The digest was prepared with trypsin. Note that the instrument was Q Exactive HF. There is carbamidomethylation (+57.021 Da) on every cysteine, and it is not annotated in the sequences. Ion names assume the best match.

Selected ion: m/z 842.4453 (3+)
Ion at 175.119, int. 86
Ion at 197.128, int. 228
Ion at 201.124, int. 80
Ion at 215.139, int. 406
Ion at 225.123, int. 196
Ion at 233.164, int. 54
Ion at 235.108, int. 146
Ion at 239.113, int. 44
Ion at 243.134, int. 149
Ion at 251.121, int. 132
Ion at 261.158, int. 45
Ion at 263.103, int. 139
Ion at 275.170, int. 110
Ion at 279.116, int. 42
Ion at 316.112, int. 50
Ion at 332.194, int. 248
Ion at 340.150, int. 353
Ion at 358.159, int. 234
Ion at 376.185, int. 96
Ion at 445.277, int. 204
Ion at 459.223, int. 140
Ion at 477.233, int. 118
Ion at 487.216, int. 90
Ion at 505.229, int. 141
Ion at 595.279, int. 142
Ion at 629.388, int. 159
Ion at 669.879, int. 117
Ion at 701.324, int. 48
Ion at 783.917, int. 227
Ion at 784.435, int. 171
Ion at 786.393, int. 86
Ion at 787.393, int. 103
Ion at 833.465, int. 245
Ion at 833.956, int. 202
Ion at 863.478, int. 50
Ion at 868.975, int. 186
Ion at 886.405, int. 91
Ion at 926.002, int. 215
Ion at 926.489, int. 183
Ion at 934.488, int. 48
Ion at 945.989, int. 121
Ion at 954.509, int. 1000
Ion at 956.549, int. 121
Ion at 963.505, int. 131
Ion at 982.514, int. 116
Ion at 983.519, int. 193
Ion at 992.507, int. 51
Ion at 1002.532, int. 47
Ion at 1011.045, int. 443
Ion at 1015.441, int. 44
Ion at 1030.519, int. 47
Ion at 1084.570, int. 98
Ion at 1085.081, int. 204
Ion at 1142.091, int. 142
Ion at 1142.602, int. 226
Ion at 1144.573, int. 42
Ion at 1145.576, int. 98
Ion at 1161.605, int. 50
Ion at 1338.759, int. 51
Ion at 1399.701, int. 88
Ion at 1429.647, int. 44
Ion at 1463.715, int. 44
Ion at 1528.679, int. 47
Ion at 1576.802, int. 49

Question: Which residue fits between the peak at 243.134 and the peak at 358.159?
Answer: The residue mass of aspartate (D) is 115.027, which matches the gap of 115.025.

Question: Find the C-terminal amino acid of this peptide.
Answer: Lysine (K)

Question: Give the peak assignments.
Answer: y3 +GAK (275.17), y4 +G (332.19), y5 +L (445.28), y7 +AI (629.39), y10 +PMV (956.55), y13 +PER (1338.76), y13(2+) (669.88), y15(2+) +NN (783.92), y16(2+) +V (833.47), y17(2+) +A (868.98), y18(2+) +N (926.00), y19(2+) +G (954.51), y20(2+) +L (1011.05), y21(2+) +F (1084.57), y22(2+) +D (1142.09), b2 +EI (243.13), b3 +D (358.16), b4 +F (505.23), y2-NH3 (201.12), y19-NH3(2+) (945.99), y20-NH3(2+) (1002.53), b2-H2O (225.12), b3-H2O (340.15), b4-H2O (487.22), b22-H2O(2+) (1145.58), a2 (215.14), a4 (477.23), int FL-CO (233.16), int DF-CO (235.11), int FL (261.16), int DF (263.10), int IDF (376.19), y21(2+)+i (1085.08), y22(2+)+i (1142.60)

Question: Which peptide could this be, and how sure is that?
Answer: EIDFLGNAVNNPERPMVAILGGAK
ID confidence: 99%